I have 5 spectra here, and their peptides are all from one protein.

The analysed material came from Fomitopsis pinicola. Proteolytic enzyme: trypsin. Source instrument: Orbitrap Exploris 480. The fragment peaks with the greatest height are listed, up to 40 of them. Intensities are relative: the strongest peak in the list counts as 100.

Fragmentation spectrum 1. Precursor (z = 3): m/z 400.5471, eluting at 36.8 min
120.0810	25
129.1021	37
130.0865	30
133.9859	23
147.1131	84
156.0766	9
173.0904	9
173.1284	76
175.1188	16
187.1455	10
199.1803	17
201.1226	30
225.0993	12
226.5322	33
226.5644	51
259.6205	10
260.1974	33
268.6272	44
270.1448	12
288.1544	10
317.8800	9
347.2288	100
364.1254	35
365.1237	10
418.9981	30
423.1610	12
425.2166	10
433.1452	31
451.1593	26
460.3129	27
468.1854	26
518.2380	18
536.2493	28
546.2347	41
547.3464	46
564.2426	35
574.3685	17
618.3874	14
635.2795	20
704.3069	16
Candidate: EDHSIASISLK
Conf.: confident
Labelled peaks:
120.0810	25	?
129.1021	37	y1-H2O
130.0865	30	y1-NH3
133.9859	23	?
147.1131	84	y1
156.0766	9	?
173.0904	9	?
173.1284	76	int(SI-CO)
175.1188	16	?
187.1455	10	?
199.1803	17	?
201.1226	30	int(SI)
225.0993	12	int(HS)
226.5322	33	?
226.5644	51	?
259.6205	10	?
260.1974	33	y2
268.6272	44	?
270.1448	12	int(SIS-H2O)
288.1544	10	int(SIS)
317.8800	9	?
347.2288	100	y3
364.1254	35	b3-H2O
365.1237	10	?
418.9981	30	?
423.1610	12	?
425.2166	10	?
433.1452	31	?
451.1593	26	b4-H2O
460.3129	27	y4
468.1854	26	?
518.2380	18	?
536.2493	28	?
546.2347	41	?
547.3464	46	y5
564.2426	35	b5-H2O
574.3685	17	?
618.3874	14	y6
635.2795	20	b6-H2O
704.3069	16	?

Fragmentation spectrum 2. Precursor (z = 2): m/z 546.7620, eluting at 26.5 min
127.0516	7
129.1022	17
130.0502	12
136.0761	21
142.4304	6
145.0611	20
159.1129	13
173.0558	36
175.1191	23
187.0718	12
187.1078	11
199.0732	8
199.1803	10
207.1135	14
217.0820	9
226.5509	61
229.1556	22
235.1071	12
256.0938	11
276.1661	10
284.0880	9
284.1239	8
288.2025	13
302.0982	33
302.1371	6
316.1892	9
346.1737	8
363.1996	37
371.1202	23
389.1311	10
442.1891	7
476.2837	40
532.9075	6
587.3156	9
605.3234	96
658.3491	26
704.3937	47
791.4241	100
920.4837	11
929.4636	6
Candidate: DGESVELSTR
Conf.: confident
Labelled peaks:
127.0516	7	?
129.1022	17	?
130.0502	12	?
136.0761	21	?
142.4304	6	?
145.0611	20	a2
159.1129	13	int(SV-CO)
173.0558	36	b2
175.1191	23	y1
187.0718	12	int(GE)
187.1078	11	int(SV)
199.0732	8	int(ES-H2O)
199.1803	10	?
207.1135	14	?
217.0820	9	int(ES)
226.5509	61	?
229.1556	22	?
235.1071	12	?
256.0938	11	?
276.1661	10	y2
284.0880	9	b3-H2O
284.1239	8	?
288.2025	13	?
302.0982	33	b3
302.1371	6	?
316.1892	9	?
346.1737	8	y3-NH3
363.1996	37	y3
371.1202	23	b4-H2O
389.1311	10	b4
442.1891	7	?
476.2837	40	y4
532.9075	6	?
587.3156	9	y5-H2O
605.3234	96	y5
658.3491	26	?
704.3937	47	y6
791.4241	100	y7
920.4837	11	?
929.4636	6	?

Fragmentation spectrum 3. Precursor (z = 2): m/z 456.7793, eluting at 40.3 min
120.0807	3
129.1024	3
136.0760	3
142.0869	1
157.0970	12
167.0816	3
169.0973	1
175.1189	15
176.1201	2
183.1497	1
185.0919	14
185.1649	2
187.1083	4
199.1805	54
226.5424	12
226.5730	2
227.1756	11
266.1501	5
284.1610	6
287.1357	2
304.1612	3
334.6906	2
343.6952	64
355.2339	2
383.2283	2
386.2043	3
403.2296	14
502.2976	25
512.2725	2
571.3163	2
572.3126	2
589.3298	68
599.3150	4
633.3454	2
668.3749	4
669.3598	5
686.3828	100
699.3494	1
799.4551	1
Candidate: LLPSVVER
Conf.: confident
Labelled peaks:
120.0807	3	?
129.1024	3	?
136.0760	3	?
142.0869	1	?
157.0970	12	int(PS-CO)
167.0816	3	int(PS-H2O)
169.0973	1	int(SV-H2O)
175.1189	15	y1
176.1201	2	y1 isotope
183.1497	1	?
185.0919	14	int(PS)
185.1649	2	?
187.1083	4	int(SV)
199.1805	54	a2
226.5424	12	?
226.5730	2	?
227.1756	11	b2
266.1501	5	int(PSV-H2O)
284.1610	6	int(PSV)
287.1357	2	y2-NH3
304.1612	3	y2
334.6906	2	y6-H2O++
343.6952	64	y6++
355.2339	2	?
383.2283	2	int(PSVV)
386.2043	3	y3-NH3
403.2296	14	y3
502.2976	25	y4
512.2725	2	int(PSVVE)
571.3163	2	y5-H2O
572.3126	2	?
589.3298	68	y5
599.3150	4	?
633.3454	2	?
668.3749	4	y6-H2O
669.3598	5	y6-NH3
686.3828	100	y6
699.3494	1	?
799.4551	1	?

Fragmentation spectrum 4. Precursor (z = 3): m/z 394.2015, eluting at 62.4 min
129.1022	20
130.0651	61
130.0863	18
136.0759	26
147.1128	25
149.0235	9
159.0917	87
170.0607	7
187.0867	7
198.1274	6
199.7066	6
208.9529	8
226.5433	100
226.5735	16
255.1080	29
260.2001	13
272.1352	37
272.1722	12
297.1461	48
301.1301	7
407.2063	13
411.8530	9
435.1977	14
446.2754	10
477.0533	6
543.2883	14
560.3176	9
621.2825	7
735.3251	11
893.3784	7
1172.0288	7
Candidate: DRYWNWLK
Conf.: confident
Labelled peaks:
129.1022	20	y1-H2O
130.0651	61	?
130.0863	18	y1-NH3
136.0759	26	imm(Y)
147.1128	25	y1
149.0235	9	?
159.0917	87	imm(W)
170.0607	7	?
187.0867	7	?
198.1274	6	?
199.7066	6	?
208.9529	8	?
226.5433	100	?
226.5735	16	?
255.1080	29	b2-NH3
260.2001	13	y2
272.1352	37	b2
272.1722	12	?
297.1461	48	?
301.1301	7	int(WN)
407.2063	13	a3
411.8530	9	?
435.1977	14	b3
446.2754	10	y3
477.0533	6	?
543.2883	14	y4-NH3
560.3176	9	y4
621.2825	7	b4
735.3251	11	b5
893.3784	7	?
1172.0288	7	?

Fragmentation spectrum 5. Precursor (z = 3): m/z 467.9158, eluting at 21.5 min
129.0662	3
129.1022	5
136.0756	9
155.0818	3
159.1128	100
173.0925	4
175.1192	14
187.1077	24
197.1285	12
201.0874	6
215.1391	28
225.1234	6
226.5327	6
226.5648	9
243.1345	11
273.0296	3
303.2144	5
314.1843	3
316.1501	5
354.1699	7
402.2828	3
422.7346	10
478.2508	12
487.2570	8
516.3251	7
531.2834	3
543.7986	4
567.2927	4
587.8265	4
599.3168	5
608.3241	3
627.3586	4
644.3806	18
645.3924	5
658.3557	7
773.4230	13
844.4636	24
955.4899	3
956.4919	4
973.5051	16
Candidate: SVELEAEQNVKR
Conf.: confident
Labelled peaks:
129.0662	3	?
129.1022	5	?
136.0756	9	?
155.0818	3	?
159.1128	100	a2
173.0925	4	int(EA-CO)
175.1192	14	y1
187.1077	24	b2
197.1285	12	?
201.0874	6	int(EA)
215.1391	28	int(EL-CO)
225.1234	6	int(EL-H2O)
226.5327	6	?
226.5648	9	?
243.1345	11	int(EL)
273.0296	3	?
303.2144	5	y2
314.1843	3	y5-NH3++
316.1501	5	b3
354.1699	7	?
402.2828	3	y3
422.7346	10	y7++
478.2508	12	y8-H2O++
487.2570	8	y8++
516.3251	7	y4
531.2834	3	?
543.7986	4	y9++
567.2927	4	?
587.8265	4	?
599.3168	5	y10-H2O++
608.3241	3	y10++
627.3586	4	y5-NH3
644.3806	18	y5
645.3924	5	?
658.3557	7	?
773.4230	13	y6
844.4636	24	y7
955.4899	3	y8-H2O
956.4919	4	y8-H2O isotope
973.5051	16	y8

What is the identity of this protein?
Beta-mannosidase B (FOMPIDRAFT_49536, S8EJV5, Fomitopsis schrenkii).

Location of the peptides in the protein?
EDHSIASISLK (225-235), DRYWNWLK (350-357), SVELEAEQNVKR (422-433), LLPSVVER (483-490), DGESVELSTR (811-820).

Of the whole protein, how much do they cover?
Sequence coverage is 6% (49 of 872 residues).